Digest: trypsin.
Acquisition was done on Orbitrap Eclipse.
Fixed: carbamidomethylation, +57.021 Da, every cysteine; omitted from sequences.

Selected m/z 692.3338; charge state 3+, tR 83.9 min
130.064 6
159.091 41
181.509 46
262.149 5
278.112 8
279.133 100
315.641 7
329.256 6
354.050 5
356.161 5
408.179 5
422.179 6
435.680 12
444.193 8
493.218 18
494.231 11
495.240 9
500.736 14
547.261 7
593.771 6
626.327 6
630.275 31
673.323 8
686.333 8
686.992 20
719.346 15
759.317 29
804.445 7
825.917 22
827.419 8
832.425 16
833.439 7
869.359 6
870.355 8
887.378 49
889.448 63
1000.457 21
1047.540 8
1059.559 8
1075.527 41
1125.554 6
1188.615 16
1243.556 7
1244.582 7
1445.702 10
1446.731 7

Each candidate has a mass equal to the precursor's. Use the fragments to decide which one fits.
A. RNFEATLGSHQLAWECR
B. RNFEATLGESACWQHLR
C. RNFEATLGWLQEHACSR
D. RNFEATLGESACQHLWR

C, i.e. RNFEATLGWLQEHACSR. Matches among the b and y ions: 6 for A, 6 for B, 19 for C and 6 for D.

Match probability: 0.99
Interpreted peaks: 159.091 = imm W, 262.149 = y_2, 315.641 = y_5²⁺, 422.179 = y_3, 435.680 = y_7-NH3²⁺, 444.193 = y_7²⁺, 493.218 = y_4, 500.736 = y_8²⁺, 547.261 = b_4, 593.771 = y_9²⁺, 630.275 = y_5, 686.333 = precursor-H2O³⁺, 719.346 = b_6, 759.317 = y_6, 832.425 = b_7, 869.359 = y_7-H2O, 870.355 = y_7-NH3, 887.378 = y_7, 889.448 = b_8, 1000.457 = y_8, 1075.527 = b_9, 1188.615 = b_10, 1243.556 = y_10, 1445.702 = b_12